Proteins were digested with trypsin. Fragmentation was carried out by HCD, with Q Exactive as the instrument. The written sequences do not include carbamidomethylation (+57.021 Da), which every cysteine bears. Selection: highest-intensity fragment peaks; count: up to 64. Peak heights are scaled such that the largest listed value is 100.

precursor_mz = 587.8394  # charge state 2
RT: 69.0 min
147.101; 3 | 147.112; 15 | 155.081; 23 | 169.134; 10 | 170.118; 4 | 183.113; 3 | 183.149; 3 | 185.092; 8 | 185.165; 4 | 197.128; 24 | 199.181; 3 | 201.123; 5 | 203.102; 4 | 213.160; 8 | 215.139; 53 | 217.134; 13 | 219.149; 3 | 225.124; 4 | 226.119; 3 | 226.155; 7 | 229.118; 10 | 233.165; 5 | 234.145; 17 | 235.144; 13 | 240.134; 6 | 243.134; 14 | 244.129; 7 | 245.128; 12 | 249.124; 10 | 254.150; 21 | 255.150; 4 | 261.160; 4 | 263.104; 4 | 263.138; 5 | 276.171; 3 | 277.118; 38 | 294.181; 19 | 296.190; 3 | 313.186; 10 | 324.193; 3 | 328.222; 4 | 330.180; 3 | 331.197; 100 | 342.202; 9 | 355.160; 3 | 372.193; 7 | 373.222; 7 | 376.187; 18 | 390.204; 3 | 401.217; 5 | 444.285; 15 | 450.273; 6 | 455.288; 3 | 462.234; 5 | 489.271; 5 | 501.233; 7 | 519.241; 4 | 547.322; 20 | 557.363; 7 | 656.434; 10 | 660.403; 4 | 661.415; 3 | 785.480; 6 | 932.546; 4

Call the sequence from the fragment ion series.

The 2+ precursor at m/z 587.8394 corresponds to a neutral mass of 1173.664 Da.

y ladder, starting at 19.018 for water plus a proton, read from the C-terminus:
y1 147.112: +128.094 = K
y2 234.145: +87.033 = S
y3 331.197: +97.052 = P
y4 444.285: +113.088 = L/I
y5 557.363: +113.078 = L/I
y6 656.434: +99.071 = V
y7 785.480: +129.046 = E
y8 932.546: +147.066 = F
End of the y ladder to MH+: 242.13 = a gap consistent with E + L/I, or K + N

b ladder (N-terminus first), start = proton (1.007):
b2 243.134: +242.127 = a gap consistent with E + L/I, or K + N
b3 390.204: +147.070 = F
b4 519.241: +129.037 = E

Together the steps give <gap 242.127>FEVLLPSK, with each open stretch written as its mass. I and L are not distinguished.

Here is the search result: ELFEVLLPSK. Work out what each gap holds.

The gap of 242.127 is EL, calculated 242.127.
The whole peptide comes to 1173.665 Da, against 1173.664 measured.

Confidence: very high, 99%
Peak identities: 331.197 [y3] | 215.139 [a2] | 277.118 [internal-FE] | 376.187 [internal-FEV] | 234.145 [y2] | 147.112 [y1] | 444.285 [y4] | 243.134 [b2] | 229.118 [internal-EV] | 249.124 [internal-FE-CO] | 656.434 [y6] | 313.186 [y3-H2O] | 342.202 [internal-EVL] | 185.092 [internal-PS] | 213.160 [internal-VL] | 557.363 [y5] | 501.233 [b4-H2O] | 372.193 [b3-H2O] | 785.480 [y7] | 489.271 [internal-LFEV] | 233.165 [internal-LF-CO] | 201.123 [internal-EV-CO] | 932.546 [y8] | 225.124 [b2-H2O] | 185.165 [internal-VL-CO] | 261.160 [internal-LF] | 519.241 [b4] | 324.193 [internal-EVL-H2O] | 390.204 [b3] | 455.288 [internal-EVLL]